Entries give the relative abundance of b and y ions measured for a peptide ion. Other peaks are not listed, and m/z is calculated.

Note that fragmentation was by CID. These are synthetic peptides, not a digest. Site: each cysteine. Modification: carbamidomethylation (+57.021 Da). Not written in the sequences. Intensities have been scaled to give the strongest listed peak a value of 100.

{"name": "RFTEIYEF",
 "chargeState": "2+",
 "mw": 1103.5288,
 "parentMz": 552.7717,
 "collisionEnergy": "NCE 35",
 "data": {"166.086": [33.0, "y1"],"295.129": [14.0, "y2"],"405.224": [12.0, "b3"],"458.192": [28.0, "y3"],"470.232": [100.0, "b7 2+"],"534.267": [47.0, "b4"],"571.276": [3.0, "y4"],"647.351": [50.0, "b5"],"801.367": [1.0, "y6"],"810.414": [50.0, "b6"],"939.457": [95.0, "b7"]}}

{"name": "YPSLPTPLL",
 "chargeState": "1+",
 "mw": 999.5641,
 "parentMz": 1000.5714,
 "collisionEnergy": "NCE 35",
 "data": {"342.239": [56.0, "y3"],"348.155": [2.0, "b3"],"443.286": [17.0, "y4"],"461.239": [10.0, "b4"],"540.339": [100.0, "y5"],"558.292": [3.0, "b5"],"653.423": [21.0, "y6"],"659.340": [45.0, "b6"],"740.455": [4.0, "y7"],"756.393": [2.0, "b7"],"837.508": [10.0, "y8"],"869.477": [31.0, "b8"]}}

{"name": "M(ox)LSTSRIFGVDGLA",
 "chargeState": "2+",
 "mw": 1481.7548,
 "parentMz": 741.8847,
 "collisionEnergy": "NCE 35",
 "data": {"261.127": [2.0, "b2"],"375.187": [10.0, "y4"],"474.256": [2.0, "y5"],"505.260": [3.0, "b9 2+"],"531.277": [11.0, "y6"],"554.795": [9.0, "b10 2+"],"568.309": [2.0, "y11 2+"],"611.825": [5.0, "y12 2+"],"612.308": [9.0, "b11 2+"],"640.819": [28.0, "b12 2+"],"668.367": [4.0, "y13 2+"],"678.346": [12.0, "y7"],"692.340": [8.0, "b6"],"697.361": [100.0, "b13 2+"],"791.430": [2.0, "y8"],"805.424": [15.0, "b7"],"947.531": [2.0, "y9"],"952.492": [26.0, "b8"],"1009.514": [5.0, "b9"],"1034.563": [2.0, "y10"],"1108.582": [45.0, "b10"],"1135.611": [2.0, "y11"],"1222.643": [4.0, "y12"],"1223.609": [6.0, "b11"],"1280.630": [4.0, "b12"]}}

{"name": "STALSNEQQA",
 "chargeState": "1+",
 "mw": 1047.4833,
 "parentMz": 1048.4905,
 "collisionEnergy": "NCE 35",
 "data": {"346.172": [4.0, "y3"],"373.208": [2.0, "b4"],"574.283": [5.0, "b6"],"589.258": [7.0, "y5"],"676.290": [31.0, "y6"],"703.326": [27.0, "b7"],"789.374": [29.0, "y7"],"831.384": [28.0, "b8"],"860.411": [32.0, "y8"],"959.443": [100.0, "b9"],"961.458": [1.0, "y9"]}}

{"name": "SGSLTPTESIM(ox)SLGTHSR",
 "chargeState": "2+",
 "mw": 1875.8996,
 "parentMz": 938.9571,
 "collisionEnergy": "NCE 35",
 "data": {"345.177": [2.4, "b4"],"399.210": [9.5, "y3"],"446.225": [9.5, "b5"],"500.258": [4.8, "y4"],"557.279": [40.5, "y5"],"617.298": [7.1, "y11 2+"],"644.325": [19.0, "b7"],"667.822": [7.1, "y12 2+"],"670.363": [11.9, "y6"],"716.348": [76.2, "y13 2+"],"757.395": [26.2, "y7"],"766.872": [33.3, "y14 2+"],"773.368": [26.2, "b8"],"823.414": [35.7, "y15 2+"],"860.400": [4.8, "b9"],"866.930": [9.5, "y16 2+"],"895.441": [4.8, "y17 2+"],"904.431": [23.8, "y8"],"1017.515": [9.5, "y9"],"1104.547": [35.7, "y10"],"1120.519": [7.1, "b11"],"1207.551": [4.8, "b12"],"1233.589": [7.1, "y11"],"1320.635": [7.1, "b13"],"1334.637": [7.1, "y12"],"1431.690": [100.0, "y13"],"1532.737": [9.5, "y14"],"1615.763": [7.1, "b16"],"1702.795": [4.8, "b17"]}}